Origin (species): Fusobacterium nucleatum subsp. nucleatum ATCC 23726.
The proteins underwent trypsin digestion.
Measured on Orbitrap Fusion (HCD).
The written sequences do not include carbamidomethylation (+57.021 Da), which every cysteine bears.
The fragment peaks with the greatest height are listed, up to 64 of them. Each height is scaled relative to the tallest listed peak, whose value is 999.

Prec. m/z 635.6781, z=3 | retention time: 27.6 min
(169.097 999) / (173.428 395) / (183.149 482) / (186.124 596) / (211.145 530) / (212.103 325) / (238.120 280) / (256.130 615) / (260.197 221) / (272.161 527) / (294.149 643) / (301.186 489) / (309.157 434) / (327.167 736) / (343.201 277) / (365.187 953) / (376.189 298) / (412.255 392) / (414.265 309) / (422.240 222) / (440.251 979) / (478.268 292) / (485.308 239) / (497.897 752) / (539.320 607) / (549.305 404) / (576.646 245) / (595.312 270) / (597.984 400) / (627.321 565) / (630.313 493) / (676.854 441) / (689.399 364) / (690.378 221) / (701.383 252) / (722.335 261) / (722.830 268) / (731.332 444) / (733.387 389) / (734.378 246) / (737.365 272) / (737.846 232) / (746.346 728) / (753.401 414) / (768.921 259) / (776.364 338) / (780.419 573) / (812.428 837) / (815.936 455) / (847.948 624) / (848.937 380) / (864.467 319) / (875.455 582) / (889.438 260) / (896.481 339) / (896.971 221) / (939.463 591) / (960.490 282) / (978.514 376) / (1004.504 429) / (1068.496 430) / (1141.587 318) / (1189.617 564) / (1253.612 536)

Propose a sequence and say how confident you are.
IPASALVGKEGEGFAIAM(ox)K (prob. 0.99)

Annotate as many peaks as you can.
a2 (183.149); b2 (211.145); internal PAS-18 (238.120); internal PAS (256.130); internal SAL (272.161); y2 (294.149); y3-64 (301.186); internal PASA (327.167); internal ASAL (343.201); y3 (365.187); a5 (412.255); b5-18 (422.240); b5 (440.251); y4 (478.268); y5-64 (485.308); internal PASALV (539.320); y5 (549.305); y12-64^2 (595.312); y18^3 (597.984); y12^2 (627.321); y13^2 (676.854); y7-64 (689.399); y14^2 (733.387); y7 (753.401); y15^2 (768.921); y16^2 (812.428); y17^2 (847.948); y18^2 (896.481); y9 (939.463); y10-64 (1004.504); y10 (1068.496); y12 (1253.612)